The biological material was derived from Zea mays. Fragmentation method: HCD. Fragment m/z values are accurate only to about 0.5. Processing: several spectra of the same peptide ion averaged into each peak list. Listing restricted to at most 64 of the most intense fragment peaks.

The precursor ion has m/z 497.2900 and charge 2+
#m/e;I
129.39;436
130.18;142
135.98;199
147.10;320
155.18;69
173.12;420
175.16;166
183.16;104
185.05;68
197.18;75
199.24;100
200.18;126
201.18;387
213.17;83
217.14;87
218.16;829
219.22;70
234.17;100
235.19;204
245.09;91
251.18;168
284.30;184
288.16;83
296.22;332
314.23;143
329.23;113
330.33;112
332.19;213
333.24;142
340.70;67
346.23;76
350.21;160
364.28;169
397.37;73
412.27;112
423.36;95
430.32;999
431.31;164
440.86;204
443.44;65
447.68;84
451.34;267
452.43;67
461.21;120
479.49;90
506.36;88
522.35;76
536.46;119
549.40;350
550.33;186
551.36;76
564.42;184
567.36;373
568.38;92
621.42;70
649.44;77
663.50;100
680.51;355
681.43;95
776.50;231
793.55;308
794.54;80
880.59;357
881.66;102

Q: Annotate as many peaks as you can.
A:
430.32	y4
218.16	y2
173.12	a2
201.18	b2
567.36	y5
880.59	y8
680.51	y6
296.22	b3-18
147.10	y1
793.55	y7
776.50	b7
440.86	y8^2+
564.42	b5
284.30	y5^2+
431.31	y4 isotope
314.23	b3
333.24	y3
200.18	y2-18
536.46	a5
412.27	y4-18
183.16	b2-18
881.66	y8 isotope
681.43	y6 isotope
568.38	y5 isotope
794.54	y7 isotope
397.37	y7^2+
340.70	y6^2+

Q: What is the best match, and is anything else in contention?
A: LSLLHPDAK
Match confidence: secure

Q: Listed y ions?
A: y1, y2, y3, y4, y5, y6, y7 and y8.